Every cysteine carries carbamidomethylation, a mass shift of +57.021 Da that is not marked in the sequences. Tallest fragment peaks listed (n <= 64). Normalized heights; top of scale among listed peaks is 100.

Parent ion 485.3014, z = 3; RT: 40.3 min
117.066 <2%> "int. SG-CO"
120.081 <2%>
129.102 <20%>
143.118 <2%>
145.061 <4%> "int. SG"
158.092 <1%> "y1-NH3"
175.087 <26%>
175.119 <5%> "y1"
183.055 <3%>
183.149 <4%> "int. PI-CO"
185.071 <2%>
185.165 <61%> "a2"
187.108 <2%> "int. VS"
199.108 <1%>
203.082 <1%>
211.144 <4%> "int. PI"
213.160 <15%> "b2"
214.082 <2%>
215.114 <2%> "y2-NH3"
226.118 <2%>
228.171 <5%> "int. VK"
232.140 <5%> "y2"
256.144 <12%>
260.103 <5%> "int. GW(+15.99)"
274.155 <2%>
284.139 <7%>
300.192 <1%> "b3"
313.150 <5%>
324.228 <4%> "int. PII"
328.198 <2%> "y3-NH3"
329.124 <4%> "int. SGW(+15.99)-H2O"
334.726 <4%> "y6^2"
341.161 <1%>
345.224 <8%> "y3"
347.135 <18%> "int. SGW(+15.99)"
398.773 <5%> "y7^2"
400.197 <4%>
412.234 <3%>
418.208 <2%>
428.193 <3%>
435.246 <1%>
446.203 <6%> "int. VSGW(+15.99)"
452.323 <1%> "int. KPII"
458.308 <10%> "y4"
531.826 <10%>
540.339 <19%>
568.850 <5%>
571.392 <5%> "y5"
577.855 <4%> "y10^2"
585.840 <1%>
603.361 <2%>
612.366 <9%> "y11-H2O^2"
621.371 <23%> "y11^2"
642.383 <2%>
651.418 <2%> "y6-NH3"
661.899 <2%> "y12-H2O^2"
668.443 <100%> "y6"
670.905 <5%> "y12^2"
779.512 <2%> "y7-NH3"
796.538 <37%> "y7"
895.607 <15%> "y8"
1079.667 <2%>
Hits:
- LVSGW(+15.99)VKPIIIGR (0.75)

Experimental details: The material is from Homo sapiens. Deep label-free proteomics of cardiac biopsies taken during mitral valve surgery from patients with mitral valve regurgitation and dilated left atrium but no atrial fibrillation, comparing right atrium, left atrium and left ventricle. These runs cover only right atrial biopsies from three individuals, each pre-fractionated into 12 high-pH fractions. The sample: material: right atrium biopsy; clinical group: mitral valve regurgitation; fraction: 7. enzyme=trypsin. The peptide ions were fragmented by HCD; the mass spectrometer was Q Exactive.